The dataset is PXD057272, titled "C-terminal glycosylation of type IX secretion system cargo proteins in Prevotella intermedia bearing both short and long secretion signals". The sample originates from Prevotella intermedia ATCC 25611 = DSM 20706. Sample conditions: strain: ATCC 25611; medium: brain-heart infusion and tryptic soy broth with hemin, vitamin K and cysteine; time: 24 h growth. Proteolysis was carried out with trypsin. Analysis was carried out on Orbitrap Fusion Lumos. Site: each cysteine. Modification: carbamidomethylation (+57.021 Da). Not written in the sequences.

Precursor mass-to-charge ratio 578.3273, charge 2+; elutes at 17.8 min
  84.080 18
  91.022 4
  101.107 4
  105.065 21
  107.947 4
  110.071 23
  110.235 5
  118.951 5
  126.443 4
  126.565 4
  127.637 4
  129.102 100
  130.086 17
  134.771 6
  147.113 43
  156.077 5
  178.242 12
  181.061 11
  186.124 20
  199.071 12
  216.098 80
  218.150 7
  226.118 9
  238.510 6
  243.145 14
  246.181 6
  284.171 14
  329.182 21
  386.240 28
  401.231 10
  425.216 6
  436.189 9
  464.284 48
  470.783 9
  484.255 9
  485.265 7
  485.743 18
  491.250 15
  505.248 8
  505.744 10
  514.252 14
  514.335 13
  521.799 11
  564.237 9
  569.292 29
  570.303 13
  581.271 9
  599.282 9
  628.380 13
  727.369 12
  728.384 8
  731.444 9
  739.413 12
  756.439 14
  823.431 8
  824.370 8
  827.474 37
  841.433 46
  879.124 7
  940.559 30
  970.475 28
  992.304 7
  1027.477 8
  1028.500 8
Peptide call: SQLAQNKPAAK
Probability: 0.99
Runners-up: n/a
Elemental formula: C49H86N16O16
Precursor mass error: -0.6 ppm
Intensity explained: 45%
Peak annotations: 147.113: y_1, 218.150: y_2, 386.240: y_4, 514.335: y_5, 628.380: y_6, 756.439: y_7, 827.474: y_8, 940.559: y_9, 470.783: y_9++, 216.098: b_2, 329.182: b_3, 129.102: y_1-H2O, 130.086: y_1-NH3, 739.413: y_7-NH3, 199.071: b_2-NH3, 84.080: immonium K-NH3, 101.107: immonium K
Likely interfering peptide: GKGWKDEAHK (2+, m/z 578.30): 186.124: b_2, 243.145: b_3, 284.171: y_2, 484.255: y_4, 599.282: y_5, 727.369: y_6, 970.475: y_8